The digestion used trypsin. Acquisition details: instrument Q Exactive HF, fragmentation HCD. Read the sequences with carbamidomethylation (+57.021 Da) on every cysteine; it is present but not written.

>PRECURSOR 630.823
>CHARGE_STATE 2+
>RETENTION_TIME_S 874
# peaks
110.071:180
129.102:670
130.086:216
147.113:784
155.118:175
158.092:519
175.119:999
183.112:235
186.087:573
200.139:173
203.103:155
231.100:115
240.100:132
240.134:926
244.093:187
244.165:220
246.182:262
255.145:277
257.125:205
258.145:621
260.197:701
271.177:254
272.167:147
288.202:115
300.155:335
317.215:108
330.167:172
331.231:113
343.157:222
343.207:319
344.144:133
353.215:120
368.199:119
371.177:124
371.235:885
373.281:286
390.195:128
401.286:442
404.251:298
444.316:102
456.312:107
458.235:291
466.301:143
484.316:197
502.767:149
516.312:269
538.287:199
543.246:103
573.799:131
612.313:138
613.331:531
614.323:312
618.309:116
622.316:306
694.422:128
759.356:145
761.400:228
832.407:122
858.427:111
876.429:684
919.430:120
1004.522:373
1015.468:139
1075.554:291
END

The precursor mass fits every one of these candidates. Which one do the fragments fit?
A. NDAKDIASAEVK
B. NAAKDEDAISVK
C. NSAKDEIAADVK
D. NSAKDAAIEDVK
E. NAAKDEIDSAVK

The answer is E, NAAKDEIDSAVK. Matched b and y ions per candidate: 4 for A, 12 for B, 4 for C, 4 for D and 14 for E.

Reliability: very strong, 99%
Peak labels:
129.10	y1-H2O
130.09	y1-NH3
147.11	y1
158.09	a2
186.09	b2
240.10	b3-NH3
240.13	int SAV-H2O
246.18	y2
257.13	b3
258.15	int SAV
271.18	int AAK
317.22	y3
368.20	b4-NH3
404.25	y4
502.77	y9++
538.29	y10++
573.80	y11++
622.32	precursor-NH3++
761.40	y7
858.43	y8-H2O
876.43	y8
1004.52	y9
1015.47	b10
1075.55	y10